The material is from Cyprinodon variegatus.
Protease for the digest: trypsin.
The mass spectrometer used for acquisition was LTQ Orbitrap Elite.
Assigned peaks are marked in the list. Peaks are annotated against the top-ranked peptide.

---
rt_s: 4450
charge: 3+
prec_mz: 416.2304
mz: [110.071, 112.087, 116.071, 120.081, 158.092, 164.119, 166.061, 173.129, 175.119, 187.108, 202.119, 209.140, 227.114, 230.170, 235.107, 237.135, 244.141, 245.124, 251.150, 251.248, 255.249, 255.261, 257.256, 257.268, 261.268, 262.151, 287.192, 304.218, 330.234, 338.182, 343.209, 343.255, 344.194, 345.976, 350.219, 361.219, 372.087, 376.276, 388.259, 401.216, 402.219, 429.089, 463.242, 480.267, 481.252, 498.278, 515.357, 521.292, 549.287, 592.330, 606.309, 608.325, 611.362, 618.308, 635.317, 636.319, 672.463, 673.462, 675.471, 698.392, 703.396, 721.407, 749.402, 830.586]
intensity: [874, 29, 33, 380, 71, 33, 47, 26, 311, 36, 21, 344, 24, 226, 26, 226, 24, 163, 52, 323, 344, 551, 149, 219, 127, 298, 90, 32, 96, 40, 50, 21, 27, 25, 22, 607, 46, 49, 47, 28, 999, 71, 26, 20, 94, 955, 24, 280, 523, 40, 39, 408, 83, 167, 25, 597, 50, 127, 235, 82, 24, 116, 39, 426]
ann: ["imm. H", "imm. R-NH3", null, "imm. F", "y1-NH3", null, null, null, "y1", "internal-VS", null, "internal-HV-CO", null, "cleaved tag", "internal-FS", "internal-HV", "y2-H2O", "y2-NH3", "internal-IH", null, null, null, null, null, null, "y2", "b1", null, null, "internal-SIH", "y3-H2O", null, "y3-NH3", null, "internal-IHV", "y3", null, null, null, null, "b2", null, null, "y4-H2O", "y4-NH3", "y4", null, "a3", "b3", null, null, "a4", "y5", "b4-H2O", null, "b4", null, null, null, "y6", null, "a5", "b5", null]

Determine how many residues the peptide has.
9 residues.

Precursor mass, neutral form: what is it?
In daltons, 1245.669, from (m/z − 1.00728) × 3.

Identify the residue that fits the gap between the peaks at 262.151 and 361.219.
The step is 99.068; valine (V) has residue mass 99.068 and matches it.

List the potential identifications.
[TMT6plex]-GDFSIHVSR
Probability: 99%
Alternative assignments: n/a

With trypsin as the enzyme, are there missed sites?
Zero missed sites.

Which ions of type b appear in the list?
b1, b2, b3, b4 and b5.